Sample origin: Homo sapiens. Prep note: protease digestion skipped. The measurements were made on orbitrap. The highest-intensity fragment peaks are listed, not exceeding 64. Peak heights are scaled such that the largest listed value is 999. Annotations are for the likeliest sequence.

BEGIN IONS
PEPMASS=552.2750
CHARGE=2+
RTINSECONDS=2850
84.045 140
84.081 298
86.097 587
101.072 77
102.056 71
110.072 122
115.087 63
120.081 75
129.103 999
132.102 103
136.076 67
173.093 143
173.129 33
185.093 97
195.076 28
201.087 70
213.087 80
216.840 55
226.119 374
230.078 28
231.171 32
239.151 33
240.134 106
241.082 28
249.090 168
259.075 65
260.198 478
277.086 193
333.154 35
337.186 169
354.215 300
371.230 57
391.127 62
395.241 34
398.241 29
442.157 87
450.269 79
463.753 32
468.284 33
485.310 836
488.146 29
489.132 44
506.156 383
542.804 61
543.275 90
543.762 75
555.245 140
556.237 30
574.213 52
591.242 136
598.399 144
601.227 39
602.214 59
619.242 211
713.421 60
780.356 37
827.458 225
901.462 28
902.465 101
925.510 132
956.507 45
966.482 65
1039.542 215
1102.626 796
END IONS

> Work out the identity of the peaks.
84.05  immonium E-H2O
84.08  immonium K-NH3
86.10  immonium L/I
101.07  immonium Q
102.06  immonium E
132.10  y1
213.09  b2-CH4SO
226.12  internal PQ
230.08  internal ND
249.09  a2
259.08  b2-H2O
260.20  y2
277.09  b2
354.22  internal PQK
371.23  y3-NH3
391.13  b3
442.16  b4-CH4SO
468.28  y4-NH3
485.31  y4
488.15  b4-H2O
489.13  b4-NH3
506.16  b4
543.76  parent-NH3++
555.25  b5-CH4SO
591.24  a5
598.40  y5
601.23  b5-H2O
602.21  b5-NH3
619.24  b5
713.42  y6
780.36  b7-CH4SO
827.46  y7
956.51  y8

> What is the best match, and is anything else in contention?
M[Oxidation]ENDLPQKI
Chance of being right: 99%
Also possible: none close